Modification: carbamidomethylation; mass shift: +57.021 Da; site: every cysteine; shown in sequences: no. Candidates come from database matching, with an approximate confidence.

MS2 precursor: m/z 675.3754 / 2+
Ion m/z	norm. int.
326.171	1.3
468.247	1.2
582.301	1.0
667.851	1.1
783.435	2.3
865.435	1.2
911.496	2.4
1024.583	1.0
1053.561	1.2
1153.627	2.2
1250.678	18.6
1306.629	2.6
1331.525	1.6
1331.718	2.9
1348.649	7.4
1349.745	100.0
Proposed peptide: VPELQK[hydroxyisobutyryl]FFQK
Estimated probability: 0.70
Also possible: VPELQKFFQK[hydroxyisobutyryl] - 0.15; other - 0.15
Same sequence; the site is what is uncertain.
Taxon: Mus musculus
Neutral mass: 1348.736 Da
Ions assigned under the best match:
y5	783.435
y6	911.496
y7	1024.583
y8	1153.627
y9	1250.678
b3	326.171
precursor	1349.745

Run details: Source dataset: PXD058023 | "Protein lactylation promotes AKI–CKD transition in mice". Sample organism: Mus musculus. The sample: material: kidney. Proteolysis was carried out with trypsin. Spectra from timsTOF Pro. Charge deconvolution was applied to those fragments whose charge was readable.